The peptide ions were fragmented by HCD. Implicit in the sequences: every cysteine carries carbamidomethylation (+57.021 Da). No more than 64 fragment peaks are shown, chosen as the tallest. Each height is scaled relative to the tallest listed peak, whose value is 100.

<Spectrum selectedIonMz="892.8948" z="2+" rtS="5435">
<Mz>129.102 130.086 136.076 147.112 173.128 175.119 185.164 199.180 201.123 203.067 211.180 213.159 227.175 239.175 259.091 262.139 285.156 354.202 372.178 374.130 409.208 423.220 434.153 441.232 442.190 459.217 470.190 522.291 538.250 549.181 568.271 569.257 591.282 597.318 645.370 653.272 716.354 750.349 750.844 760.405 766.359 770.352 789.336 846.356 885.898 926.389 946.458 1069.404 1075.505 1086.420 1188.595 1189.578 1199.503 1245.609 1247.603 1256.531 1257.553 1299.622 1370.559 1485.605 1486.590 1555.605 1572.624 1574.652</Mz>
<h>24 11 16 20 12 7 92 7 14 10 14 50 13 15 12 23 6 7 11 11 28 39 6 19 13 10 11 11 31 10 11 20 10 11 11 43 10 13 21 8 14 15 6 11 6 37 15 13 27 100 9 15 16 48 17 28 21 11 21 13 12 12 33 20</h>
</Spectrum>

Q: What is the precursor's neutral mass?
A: Subtract 1.00728 from the m/z and multiply the result by 2: 1783.775 Da.

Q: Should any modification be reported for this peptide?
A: No modification to report.

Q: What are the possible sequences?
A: VLSDNGICCIDEFDK, probability 0.99

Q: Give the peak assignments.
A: y1 (147.112), y2 (262.139), y3 (409.208), y4 (538.250), y5 (653.272), y6 (766.359), y7 (926.389), y8 (1086.420), y9 (1199.503), y10 (1256.531), y11 (1370.559), y12 (1485.605), y13 (1572.624), b2 (213.159), y1-18 (129.102), y1-17 (130.086), y13-17 (1555.605), b6-18 (568.271), b6-17 (569.257), a2 (185.164), int. LS-28 (173.128), int. LS (201.123), int. SD (203.067), int. NGI (285.156), int. SDNG (374.130), int. ICC (434.153), int. CCID (549.181)

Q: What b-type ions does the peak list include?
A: b2.

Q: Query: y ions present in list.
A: y1, y2, y3, y4, y5, y6, y7, y8, y9, y10, y11, y12 and y13.